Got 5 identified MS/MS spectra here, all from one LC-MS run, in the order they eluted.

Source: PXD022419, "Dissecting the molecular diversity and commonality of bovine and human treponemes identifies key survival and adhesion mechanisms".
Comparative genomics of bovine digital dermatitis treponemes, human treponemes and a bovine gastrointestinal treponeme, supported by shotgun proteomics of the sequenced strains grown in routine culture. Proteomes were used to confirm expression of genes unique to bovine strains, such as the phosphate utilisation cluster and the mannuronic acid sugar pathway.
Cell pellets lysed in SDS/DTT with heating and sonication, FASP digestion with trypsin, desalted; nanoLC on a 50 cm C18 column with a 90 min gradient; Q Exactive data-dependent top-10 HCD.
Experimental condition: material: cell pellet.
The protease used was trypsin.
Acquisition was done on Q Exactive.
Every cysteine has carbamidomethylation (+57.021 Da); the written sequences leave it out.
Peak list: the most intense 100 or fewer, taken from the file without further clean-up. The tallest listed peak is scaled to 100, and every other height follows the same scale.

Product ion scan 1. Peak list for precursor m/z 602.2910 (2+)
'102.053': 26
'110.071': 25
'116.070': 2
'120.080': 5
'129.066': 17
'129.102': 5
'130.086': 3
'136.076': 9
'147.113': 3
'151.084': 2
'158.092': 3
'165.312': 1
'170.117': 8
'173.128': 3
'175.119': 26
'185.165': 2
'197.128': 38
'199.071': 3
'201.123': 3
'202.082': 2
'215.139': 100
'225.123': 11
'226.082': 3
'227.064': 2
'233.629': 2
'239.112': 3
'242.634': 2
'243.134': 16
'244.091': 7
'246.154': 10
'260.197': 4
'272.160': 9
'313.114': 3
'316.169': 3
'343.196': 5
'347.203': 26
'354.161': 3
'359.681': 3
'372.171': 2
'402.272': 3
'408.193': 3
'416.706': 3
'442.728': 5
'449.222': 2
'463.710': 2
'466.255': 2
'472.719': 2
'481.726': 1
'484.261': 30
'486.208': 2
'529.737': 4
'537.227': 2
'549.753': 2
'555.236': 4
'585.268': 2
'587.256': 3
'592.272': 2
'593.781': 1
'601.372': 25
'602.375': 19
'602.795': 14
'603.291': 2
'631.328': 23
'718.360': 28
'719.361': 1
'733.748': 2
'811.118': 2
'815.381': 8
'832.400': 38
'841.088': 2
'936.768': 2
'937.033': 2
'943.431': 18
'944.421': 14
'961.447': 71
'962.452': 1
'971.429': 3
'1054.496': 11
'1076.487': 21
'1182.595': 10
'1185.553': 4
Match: EIENSFHTAR
Estimated probability: 99%
Theoretical neutral mass: 1202.5680 Da
Bonds covered: 8 of 9
Peak identities: a1 (102.05) | H immonium (110.07) | F immonium (120.08) | y1-NH3 (158.09) | y1 (175.12) | internal-NS (202.08) | a2 (215.14) | b2-H2O (225.12) | internal-EN-H2O (226.08) | internal-HT (239.11) | b2 (243.13) | internal-EN (244.09) | y2 (246.15) | y5 2+ (316.17) | y3 (347.20) | b3-H2O (354.16) | y6 2+ (359.68) | b3 (372.17) | y7-NH3 2+ (408.19) | y7 2+ (416.71) | y4-H2O (466.26) | y8-NH3 2+ (472.72) | y4 (484.26) | internal-NSFH (486.21) | b5-H2O (555.24) | prec-NH3 2+ (593.78) | y5 (631.33) | y6 (718.36) | y6 M+1 (719.36) | y7-NH3 (815.38) | y7 (832.40) | y8-H2O (943.43) | y8-NH3 (944.42) | y8 (961.45) | y8 M+1 (962.45)

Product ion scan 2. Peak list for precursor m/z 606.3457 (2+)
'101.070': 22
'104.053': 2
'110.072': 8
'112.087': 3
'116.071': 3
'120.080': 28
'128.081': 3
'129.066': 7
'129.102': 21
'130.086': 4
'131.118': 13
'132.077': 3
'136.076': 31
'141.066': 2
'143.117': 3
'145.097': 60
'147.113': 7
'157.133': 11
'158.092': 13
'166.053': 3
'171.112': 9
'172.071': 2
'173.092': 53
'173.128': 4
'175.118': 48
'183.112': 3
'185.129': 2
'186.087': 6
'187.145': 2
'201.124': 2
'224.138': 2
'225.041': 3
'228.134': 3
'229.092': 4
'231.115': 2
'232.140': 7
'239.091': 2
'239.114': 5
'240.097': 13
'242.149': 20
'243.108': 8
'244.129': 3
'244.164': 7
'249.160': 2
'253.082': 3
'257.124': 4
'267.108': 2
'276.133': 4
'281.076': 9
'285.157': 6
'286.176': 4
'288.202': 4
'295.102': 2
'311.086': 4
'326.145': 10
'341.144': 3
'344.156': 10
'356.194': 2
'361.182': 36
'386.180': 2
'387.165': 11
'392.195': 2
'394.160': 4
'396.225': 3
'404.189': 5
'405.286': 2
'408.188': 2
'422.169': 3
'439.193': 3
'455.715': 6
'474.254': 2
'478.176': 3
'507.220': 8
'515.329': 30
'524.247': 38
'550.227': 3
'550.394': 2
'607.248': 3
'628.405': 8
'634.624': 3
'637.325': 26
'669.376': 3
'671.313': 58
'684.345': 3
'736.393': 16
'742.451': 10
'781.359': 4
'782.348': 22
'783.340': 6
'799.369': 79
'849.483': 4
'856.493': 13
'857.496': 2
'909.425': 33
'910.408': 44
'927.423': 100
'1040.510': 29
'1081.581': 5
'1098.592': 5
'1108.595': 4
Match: IGNANNLGAVIR
Estimated probability: 90%
Theoretical neutral mass: 1210.6782 Da
Bonds covered: 9 of 11
Peak identities: R-NH3 immonium (112.09) | a2 (143.12) | y1-NH3 (158.09) | b2 (171.11) | y1 (175.12) | b3 (285.16) | y2 (288.20) | b4 (356.19) | y5 (515.33) | y6 (628.41) | y7 (742.45) | y8 (856.49) | y8 M+1 (857.50) | y11-NH3 (1081.58) | y11 (1098.59)
Further peaks fit a co-eluting peptide: TAIQQFYGER, charge 2, m/z 606.80; its peaks: b2 (173.09) | b3 (286.18) | y3 (361.18) | y4 (524.25) | y5 (671.31) | y6 (799.37) | y7 (927.42) | y8 (1040.51)

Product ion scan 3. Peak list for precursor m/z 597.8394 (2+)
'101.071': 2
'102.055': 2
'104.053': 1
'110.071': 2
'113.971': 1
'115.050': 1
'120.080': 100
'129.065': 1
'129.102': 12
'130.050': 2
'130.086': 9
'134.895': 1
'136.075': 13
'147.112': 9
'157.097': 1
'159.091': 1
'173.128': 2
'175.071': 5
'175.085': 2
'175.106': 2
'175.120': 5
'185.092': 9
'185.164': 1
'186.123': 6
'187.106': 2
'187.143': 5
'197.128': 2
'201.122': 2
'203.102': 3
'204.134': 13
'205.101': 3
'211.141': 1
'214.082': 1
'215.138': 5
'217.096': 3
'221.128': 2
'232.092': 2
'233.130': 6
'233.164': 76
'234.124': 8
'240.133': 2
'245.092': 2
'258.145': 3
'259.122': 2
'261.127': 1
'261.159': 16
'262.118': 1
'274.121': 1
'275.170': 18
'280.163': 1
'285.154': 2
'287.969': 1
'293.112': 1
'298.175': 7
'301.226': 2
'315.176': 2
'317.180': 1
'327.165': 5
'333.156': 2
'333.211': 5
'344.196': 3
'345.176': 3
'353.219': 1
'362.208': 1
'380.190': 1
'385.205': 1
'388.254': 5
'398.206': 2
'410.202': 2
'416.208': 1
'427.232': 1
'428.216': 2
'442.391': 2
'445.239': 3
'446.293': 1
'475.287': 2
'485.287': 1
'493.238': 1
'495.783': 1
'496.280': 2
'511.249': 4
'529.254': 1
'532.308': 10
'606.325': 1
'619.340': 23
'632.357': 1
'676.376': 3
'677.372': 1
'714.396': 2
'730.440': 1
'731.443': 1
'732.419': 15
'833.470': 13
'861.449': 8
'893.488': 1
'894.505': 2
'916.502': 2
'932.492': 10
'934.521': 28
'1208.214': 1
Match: FITTLSGSIAGK
Estimated probability: 99%
Theoretical neutral mass: 1193.6656 Da
Bonds covered: 10 of 11
Peak identities: internal-AG-CO (101.07) | F immonium (120.08) | internal-AG (129.07) | y1-H2O (129.10) | y1-NH3 (130.09) | y1 (147.11) | internal-LS-CO (173.13) | internal-TT-CO (175.11) | internal-TT-H2O (185.09) | y2-H2O (186.12) | y2-NH3 (187.11) | internal-IT-CO (187.14) | internal-IT-H2O (197.13) | internal-LS (201.12) | internal-TT (203.10) | y2 (204.13) | internal-SGS-H2O (214.08) | internal-IT (215.14) | internal-SGS (232.09) | a2 (233.16) | y3-NH3 (258.15) | b2 (261.16) | y3 (275.17) | b3-H2O (344.20) | internal-LSGS (345.18) | b3 (362.21) | y4 (388.25) | b4-H2O (445.24) | y5 (475.29) | y6 (532.31) | y7 (619.34) | y8 (732.42) | y9 (833.47) | y10-H2O (916.50) | y10 (934.52)

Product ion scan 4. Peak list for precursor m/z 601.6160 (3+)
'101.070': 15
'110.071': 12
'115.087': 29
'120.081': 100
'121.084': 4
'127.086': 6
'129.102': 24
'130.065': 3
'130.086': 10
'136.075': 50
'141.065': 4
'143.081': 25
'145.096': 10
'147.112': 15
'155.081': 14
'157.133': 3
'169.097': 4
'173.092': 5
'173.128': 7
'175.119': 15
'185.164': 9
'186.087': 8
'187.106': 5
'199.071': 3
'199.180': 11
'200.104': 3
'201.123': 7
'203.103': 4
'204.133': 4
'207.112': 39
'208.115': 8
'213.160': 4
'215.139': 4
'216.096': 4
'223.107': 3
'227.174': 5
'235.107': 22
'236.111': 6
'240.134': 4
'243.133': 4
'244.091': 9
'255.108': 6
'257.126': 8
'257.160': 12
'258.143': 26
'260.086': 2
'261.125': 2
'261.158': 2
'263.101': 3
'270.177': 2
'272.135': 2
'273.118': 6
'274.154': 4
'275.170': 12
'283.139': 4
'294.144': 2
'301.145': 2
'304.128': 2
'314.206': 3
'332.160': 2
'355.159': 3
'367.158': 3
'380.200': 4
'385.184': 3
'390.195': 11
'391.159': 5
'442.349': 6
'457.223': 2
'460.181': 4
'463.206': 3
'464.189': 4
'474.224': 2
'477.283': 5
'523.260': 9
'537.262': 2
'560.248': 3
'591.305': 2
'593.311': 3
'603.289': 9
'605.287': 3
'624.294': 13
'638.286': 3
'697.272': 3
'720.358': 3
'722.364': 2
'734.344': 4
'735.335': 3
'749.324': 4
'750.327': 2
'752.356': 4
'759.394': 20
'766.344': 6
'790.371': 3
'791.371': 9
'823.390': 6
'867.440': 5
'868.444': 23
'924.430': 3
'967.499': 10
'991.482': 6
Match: AAANSYPGFTAQSFDQK
Estimated probability: 99%
Theoretical neutral mass: 1801.8271 Da
Bonds covered: 9 of 16
Peak identities: Q immonium (101.07) | a2 (115.09) | F immonium (120.08) | F immonium M+1 (121.08) | y1-H2O (129.10) | y1-NH3 (130.09) | Y immonium (136.08) | b2 (143.08) | y1 (147.11) | internal-ANS-H2O (255.11) | y2-H2O (257.16) | y2-NH3 (258.14) | internal-ANS (273.12) | y2 (275.17) | y3 (390.20) | internal-FDQ (391.16) | y4 (537.26) | b6-H2O (560.25) | y5 (624.29) | y6-H2O (734.34) | y6-NH3 (735.34) | y6 (752.36) | y7 (823.39) | y8 (924.43)

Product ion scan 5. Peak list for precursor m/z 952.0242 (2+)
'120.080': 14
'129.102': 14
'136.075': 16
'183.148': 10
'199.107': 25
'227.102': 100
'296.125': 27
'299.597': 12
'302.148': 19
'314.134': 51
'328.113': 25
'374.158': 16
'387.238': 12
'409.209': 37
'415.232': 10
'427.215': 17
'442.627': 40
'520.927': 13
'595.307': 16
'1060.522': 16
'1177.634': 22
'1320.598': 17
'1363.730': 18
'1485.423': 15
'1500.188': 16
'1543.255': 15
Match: IPESISVLIDIQDFSVK
Estimated probability: 90%
Theoretical neutral mass: 1902.0350 Da
Bonds covered: 4 of 16
Peak identities: F immonium (120.08) | y1-H2O (129.10) | a2 (183.15) | internal-PES-H2O (296.13) | internal-PES (314.13) | b4-H2O (409.21) | b4 (427.22) | y5 (595.31) | y10 (1177.63) | y12 (1363.73)